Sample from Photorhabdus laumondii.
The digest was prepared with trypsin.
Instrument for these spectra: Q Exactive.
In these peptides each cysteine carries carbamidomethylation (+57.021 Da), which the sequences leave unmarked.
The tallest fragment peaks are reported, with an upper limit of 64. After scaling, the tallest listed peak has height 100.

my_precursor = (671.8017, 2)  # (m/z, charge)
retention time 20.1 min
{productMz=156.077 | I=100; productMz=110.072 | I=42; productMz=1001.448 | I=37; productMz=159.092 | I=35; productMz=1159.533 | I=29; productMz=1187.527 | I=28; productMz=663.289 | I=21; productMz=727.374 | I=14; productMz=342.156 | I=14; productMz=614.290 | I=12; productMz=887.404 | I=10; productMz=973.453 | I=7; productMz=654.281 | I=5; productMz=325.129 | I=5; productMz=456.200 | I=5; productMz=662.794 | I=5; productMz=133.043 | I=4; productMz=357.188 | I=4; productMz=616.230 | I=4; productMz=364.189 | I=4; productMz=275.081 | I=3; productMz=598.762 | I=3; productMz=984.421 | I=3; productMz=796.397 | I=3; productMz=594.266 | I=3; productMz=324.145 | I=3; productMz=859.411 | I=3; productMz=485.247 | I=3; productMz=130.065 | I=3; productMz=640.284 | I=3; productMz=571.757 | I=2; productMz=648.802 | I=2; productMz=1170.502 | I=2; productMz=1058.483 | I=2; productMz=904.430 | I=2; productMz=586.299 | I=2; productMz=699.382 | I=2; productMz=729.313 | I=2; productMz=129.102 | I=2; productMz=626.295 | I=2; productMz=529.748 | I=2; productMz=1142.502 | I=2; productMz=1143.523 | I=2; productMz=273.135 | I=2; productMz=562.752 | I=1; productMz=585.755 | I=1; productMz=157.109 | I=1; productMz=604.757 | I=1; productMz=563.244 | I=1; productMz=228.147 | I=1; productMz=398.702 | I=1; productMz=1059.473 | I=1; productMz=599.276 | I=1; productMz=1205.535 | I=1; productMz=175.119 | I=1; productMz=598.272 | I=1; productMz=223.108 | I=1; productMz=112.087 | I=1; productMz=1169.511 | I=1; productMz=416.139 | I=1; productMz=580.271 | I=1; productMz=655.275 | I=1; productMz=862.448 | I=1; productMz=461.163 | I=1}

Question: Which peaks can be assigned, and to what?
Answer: 110.072 immonium H; 112.087 immonium R-17; 133.043 immonium C(cam); 156.077 y1; 159.092 immonium W; 228.147 b2; 275.081 internal-CN; 324.145 y2-18; 342.156 y2; 357.188 b3; 364.189 b6^2+; 456.200 y3; 461.163 internal-CNW; 485.247 b4; 585.755 b9-17^2+; 586.299 a5; 594.266 b9^2+; 614.290 b5; 616.230 y4; 662.794 parent-18^2+; 663.289 parent-17^2+; 699.382 a6; 727.374 b6; 729.313 y5; 859.411 a7; 887.404 b7; 973.453 a8; 984.421 b8-17; 1001.448 b8; 1159.533 a9; 1169.511 b9-18; 1170.502 b9-17; 1187.527 b9

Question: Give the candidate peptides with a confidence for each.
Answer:
- RAEQELCNWH, probability 99%